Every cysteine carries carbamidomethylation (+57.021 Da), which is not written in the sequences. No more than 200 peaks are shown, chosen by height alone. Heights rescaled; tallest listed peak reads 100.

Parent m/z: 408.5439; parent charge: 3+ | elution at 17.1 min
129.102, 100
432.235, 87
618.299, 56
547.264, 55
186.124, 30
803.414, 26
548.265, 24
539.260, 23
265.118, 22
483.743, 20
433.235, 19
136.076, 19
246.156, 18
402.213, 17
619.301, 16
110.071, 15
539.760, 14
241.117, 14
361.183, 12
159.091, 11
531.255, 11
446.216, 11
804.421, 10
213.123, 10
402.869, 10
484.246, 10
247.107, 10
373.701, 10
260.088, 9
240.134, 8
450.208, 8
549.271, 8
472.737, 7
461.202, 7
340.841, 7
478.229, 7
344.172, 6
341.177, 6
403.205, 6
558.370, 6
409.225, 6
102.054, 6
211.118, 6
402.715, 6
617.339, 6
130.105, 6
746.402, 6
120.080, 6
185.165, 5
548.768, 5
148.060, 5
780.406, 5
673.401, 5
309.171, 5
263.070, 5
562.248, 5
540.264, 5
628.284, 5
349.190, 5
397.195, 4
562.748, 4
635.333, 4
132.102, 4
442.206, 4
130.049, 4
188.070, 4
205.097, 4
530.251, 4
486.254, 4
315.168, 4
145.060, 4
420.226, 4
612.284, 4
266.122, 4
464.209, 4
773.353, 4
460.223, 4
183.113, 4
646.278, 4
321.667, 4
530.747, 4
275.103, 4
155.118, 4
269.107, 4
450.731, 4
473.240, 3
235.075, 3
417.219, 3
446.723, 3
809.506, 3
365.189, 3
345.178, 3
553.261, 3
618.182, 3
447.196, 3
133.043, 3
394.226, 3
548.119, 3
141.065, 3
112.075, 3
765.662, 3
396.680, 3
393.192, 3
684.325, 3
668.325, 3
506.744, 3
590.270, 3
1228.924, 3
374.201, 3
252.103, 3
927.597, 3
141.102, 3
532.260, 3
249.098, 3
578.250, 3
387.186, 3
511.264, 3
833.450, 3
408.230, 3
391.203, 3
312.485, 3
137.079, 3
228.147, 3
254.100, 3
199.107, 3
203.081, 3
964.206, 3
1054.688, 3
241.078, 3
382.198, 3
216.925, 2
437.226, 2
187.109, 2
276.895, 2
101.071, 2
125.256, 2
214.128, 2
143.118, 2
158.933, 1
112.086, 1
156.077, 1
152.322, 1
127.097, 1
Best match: KEYGKADARW 0.99
Modifications: none | Molecular formula: C55H82N16O16 | Monoisotopic mass: 1222.6095 Da | Error: +0.3 ppm | Matched intensity: 51% | Order not shown by the fragments: K1-E2, A8-R9
Peak labels:
  432.235 y3
  618.299 y5
  547.264 y4
  186.124 internal GK
  803.414 y7
  548.265 y4 13C
  539.260 y9-H2O++
  483.743 y8++
  433.235 y3 13C
  136.076 Y immonium
  402.213 y7++
  619.301 y5 13C
  539.760 y9-H2O++ 13C
  241.117 b2-NH3
  159.091 W immonium
  804.421 y7 13C
  402.869 precursor-NH3+++
  484.246 y8++ 13C
  373.701 y6++
  240.134 b2-H2O
  549.271 y4 13C2
  461.202 b4-NH3
  478.229 b4
  344.172 y2-NH3
  403.205 precursor-NH3+++ 13C
  102.054 E immonium
  402.715 y7++ 13C
  540.264 y9-H2O++ 13C2
  349.190 internal YGK
  205.097 y1
  315.168 internal KAD
  420.226 internal YGKA
  460.223 b4-H2O
  365.189 y6-NH3++
  345.178 y2-NH3 13C
  374.201 y6++ 13C
  137.079 Y immonium 13C
  228.147 internal AR
  112.086 R-NH3 immonium

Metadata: The sample: run type: standard. The fragmentation method was HCD. No biological sample was used; the peptides were synthesised.